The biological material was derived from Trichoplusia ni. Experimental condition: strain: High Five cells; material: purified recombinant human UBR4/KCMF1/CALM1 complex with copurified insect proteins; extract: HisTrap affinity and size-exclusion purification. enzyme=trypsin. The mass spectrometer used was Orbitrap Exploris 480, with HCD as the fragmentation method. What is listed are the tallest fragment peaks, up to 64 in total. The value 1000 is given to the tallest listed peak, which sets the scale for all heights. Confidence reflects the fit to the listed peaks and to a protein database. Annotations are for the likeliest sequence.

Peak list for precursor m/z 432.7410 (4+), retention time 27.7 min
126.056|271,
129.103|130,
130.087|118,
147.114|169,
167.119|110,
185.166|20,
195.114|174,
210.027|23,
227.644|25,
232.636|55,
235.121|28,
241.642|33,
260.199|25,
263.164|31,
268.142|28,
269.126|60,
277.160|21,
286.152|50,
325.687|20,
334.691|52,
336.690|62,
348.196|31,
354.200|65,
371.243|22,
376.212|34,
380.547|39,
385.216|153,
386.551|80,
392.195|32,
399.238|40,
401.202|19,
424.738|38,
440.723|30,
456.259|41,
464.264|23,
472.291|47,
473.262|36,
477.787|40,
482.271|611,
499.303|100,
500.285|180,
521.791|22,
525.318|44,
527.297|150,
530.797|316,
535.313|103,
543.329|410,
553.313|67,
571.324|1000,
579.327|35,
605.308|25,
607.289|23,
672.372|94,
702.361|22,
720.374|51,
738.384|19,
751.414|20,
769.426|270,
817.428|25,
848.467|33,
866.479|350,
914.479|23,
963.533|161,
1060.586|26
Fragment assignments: 147.114: y1; 260.199: y2; 535.313: y5; 672.372: y6; 336.690: y6²⁺; 769.426: y7; 385.216: y7²⁺; 866.479: y8; 963.533: y9; 482.271: y9²⁺; 1060.586: y10; 530.797: y10²⁺; 354.200: y10³⁺; 579.327: y11²⁺; 386.551: y11³⁺; 286.152: b2; 399.238: b3; 500.285: b4; 571.324: b5; 334.691: b6²⁺; 129.103: y1-H2O; 130.087: y1-NH3; 751.414: y7-H2O; 376.212: y7-H2O²⁺; 848.467: y8-H2O; 424.738: y8-H2O²⁺; 473.262: y9-H2O²⁺; 521.791: y10-H2O²⁺; 268.142: b2-H2O; 269.126: b2-NH3; 241.642: b4-H2O²⁺; 553.313: b5-H2O; 277.160: b5-H2O²⁺; 325.687: b6-H2O²⁺; 371.243: a3; 472.291: a4; 543.329: a5; 167.119: internal PP-CO; 195.114: internal PP; 235.121: internal PH; 607.289: internal PPHTSS
Likeliest peptide: ERLTAPPPPPHTSSLK
Estimated confidence: high
Modifications: none
Elemental formula: C77H126N22O23
Precursor mass error: -1.0 ppm
Share of listed intensity explained: 82%
Cleavages seen: 12 of 15
Taxon: Trichoplusia ni
Precursor neutral mass: 1726.935 Da
Order not fixed by the main ion series: E1-R2, T12-S14